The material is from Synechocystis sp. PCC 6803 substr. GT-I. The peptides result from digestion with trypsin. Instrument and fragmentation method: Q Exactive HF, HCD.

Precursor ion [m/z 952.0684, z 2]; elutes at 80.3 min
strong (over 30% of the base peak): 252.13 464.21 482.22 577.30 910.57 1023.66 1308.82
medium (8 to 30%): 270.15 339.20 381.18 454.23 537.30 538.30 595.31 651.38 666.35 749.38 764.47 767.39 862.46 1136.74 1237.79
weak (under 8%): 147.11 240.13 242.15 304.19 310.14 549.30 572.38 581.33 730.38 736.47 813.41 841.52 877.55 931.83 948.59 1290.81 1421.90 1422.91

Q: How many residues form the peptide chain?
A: 18 amino acid residues.

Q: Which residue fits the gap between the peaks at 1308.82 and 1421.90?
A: The two peaks differ by 113.08; this matches leucine or isoleucine (L/I), residue mass 113.08.

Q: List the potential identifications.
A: (-17.03)-QTPATIATLLPLQQALLK (0.99)

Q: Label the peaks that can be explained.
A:
  147.11 y1
  242.15 internal LQ
  252.13 internal TPA-H2O
  270.15 internal TPA
  310.14 b3
  339.20 internal PLQ
  381.18 b4
  454.23 a5
  464.21 b5-H2O
  482.22 b5
  538.30 internal PLQQA
  572.38 y5
  577.30 b6-H2O
  595.31 b6
  651.38 internal PLQQAL
  666.35 b7
  749.38 b8-H2O
  767.39 b8
  862.46 b9-H2O
  910.57 y8
  1023.66 y9
  1136.74 y10
  1237.79 y11
  1290.81 y12-H2O
  1308.82 y12
  1421.90 y13
  1422.91 y13 iso1

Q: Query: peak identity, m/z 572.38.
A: The m/z 572.38 peak is y5, meaning the last 5 residues (QALLK), charge 1+.

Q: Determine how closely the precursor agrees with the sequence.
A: Expected m/z 952.0668; deviation +1.7 ppm.

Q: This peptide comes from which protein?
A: Probable ribosomal RNA small subunit methyltransferase B (rsmB, P72943), residues 349 to 366.

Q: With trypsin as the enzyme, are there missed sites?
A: Missed cleavages: none.